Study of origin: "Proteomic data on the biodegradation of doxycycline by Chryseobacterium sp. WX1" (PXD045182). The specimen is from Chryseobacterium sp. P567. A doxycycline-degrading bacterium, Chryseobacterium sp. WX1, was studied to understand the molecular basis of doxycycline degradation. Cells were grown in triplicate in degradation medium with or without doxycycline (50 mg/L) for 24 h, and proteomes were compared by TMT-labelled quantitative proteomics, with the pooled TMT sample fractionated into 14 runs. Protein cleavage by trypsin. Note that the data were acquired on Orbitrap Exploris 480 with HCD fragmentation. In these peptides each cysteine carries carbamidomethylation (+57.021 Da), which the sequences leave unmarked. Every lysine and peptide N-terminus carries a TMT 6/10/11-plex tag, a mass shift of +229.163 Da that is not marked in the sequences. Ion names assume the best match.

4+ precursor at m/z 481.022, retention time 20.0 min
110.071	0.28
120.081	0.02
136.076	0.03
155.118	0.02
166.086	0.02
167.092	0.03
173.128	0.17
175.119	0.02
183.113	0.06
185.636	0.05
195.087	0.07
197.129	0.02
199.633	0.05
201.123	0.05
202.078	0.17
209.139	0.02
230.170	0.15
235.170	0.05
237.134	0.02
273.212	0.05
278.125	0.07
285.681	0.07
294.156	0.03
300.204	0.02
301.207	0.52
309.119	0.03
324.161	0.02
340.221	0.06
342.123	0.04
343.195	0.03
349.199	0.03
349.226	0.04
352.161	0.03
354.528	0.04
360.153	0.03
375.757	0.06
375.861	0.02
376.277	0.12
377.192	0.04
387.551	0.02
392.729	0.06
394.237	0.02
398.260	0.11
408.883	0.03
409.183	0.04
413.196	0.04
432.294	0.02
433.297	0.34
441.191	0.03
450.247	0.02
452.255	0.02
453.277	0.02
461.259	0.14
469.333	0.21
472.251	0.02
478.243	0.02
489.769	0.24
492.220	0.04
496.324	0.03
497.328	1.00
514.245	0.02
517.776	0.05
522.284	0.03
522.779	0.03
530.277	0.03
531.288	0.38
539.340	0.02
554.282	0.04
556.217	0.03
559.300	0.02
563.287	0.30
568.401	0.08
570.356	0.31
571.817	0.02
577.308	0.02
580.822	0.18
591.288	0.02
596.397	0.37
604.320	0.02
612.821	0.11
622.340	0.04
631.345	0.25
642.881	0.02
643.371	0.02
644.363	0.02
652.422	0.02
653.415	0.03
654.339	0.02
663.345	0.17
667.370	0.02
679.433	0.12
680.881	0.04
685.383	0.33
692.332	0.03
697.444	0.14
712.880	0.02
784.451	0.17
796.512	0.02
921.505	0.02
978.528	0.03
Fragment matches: 376.28: y1 +K; 433.30: y2 +G; 570.36: y3 +H; 285.68: y3²⁺; 685.38: y4 +D; 343.20: y4²⁺; 784.45: y5 +V; 392.73: y5²⁺; 921.51: y6 +H; 461.26: y6²⁺; 978.53: y7 +G; 489.77: y7²⁺; 563.29: y8²⁺ +M[Oxidation]; 375.86: y8³⁺; 612.82: y9²⁺ +V; 408.88: y9³⁺; 663.35: y10²⁺ +T; 712.88: y11²⁺ +V; 301.21: b1 +A; 398.26: b2 +P; 497.33: b3 +V; 596.40: b4 +V; 697.44: b5 +T; 796.51: b6 +V; 667.37: y4-H2O; 452.26: y6-H2O²⁺; 531.29: y8-CH4SO²⁺; 554.28: y8-H2O²⁺; 580.82: y9-CH4SO²⁺; 631.35: y10-CH4SO²⁺; 654.34: y10-H2O²⁺; 680.88: y11-CH4SO²⁺; 679.43: b5-H2O; 273.21: a1; 469.33: a3; 568.40: a4; 167.09: int GH-CO; 173.13: int VT-CO; 183.11: int VT-H2O; 195.09: int GH; 197.13: int PV; 201.12: int VT; 209.14: int HV-CO; 237.13: int HV; 294.16: int GHV; 342.12: int M[Oxidation]GH; 352.16: int HVD; 409.18: int GHVD; 441.19: int VM[Oxidation]GH; 110.07: Imm-H; 230.17: intact tag
Putative peptide: APVVTVM[Oxidation]GHVDHGK
Est. probability: 0.99
Chemical formula: C79[13C]8H143N21[15N]2O23S
Calculated monoisotopic mass: 1920.0657 Da
Bonds covered: 13 of 13
From protein: Translation initiation factor IF-2 (infB, A0A411DR33)
Position in protein: 487-500
Observed mass: 1920.059 Da
Residues the ladder does not order: none